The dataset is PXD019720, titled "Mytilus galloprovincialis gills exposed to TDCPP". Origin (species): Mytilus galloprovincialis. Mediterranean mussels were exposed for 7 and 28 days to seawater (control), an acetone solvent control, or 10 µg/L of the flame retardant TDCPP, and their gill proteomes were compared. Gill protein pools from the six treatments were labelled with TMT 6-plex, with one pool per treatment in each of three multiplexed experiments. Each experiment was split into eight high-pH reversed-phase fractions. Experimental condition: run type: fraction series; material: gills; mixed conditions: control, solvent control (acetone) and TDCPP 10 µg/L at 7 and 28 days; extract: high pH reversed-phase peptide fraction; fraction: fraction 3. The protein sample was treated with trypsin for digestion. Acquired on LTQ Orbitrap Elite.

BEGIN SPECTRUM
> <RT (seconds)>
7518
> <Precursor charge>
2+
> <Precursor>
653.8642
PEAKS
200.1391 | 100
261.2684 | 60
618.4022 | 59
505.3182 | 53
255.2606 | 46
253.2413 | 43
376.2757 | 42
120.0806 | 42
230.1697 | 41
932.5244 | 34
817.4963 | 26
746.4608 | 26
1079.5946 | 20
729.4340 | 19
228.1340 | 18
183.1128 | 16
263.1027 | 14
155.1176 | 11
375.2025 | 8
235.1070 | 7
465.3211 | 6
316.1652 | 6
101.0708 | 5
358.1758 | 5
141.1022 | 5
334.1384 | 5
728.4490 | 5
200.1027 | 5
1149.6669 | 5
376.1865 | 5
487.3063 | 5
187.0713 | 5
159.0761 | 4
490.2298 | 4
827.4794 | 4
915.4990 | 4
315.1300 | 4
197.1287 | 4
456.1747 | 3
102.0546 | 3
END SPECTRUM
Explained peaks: {"y1+ +K[TMT6plex]": 376.28, "y2+ +E": 505.32, "y3+ +L": 618.40, "y4+ +Q": 746.46, "y5+ +A": 817.50, "y6+ +D": 932.52, "y7+ +F": 1079.59, "b2+ +NL": 228.13, "b3+ +F": 375.20, "b4+ +D": 490.23, "y2-H2O+": 487.31, "y4-H2O+": 728.45, "y4-NH3+": 729.43, "y6-NH3+": 915.50, "b3-NH3+": 358.18, "a2+": 200.14, "internal DA-CO": 159.08, "internal DA": 187.07, "internal AQ": 200.10, "internal FD-CO": 235.11, "internal FD": 263.10, "internal DAQ": 315.13, "internal FDA": 334.14, "internal LFD": 376.19, "Imm-Q": 101.07, "Imm-E": 102.05, "Imm-F": 120.08, "tag ion": 230.17}
Assignment: NLFDAQLEK[TMT6plex]
Probability correct: 99%
Mods: a TMT 6/10/11-plex tag on K9 | Molecular formula: C56[13C]4H96N13[15N]O18 | Calculated monoisotopic mass: 1305.7132 Da | Precursor error: +0.5 ppm | Share of listed intensity explained: 73% | Backbone bonds with an ion: 7 of 8 | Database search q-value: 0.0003 | Neutral mass: 1305.714 Da | Residues whose order the peaks leave open: N1-L2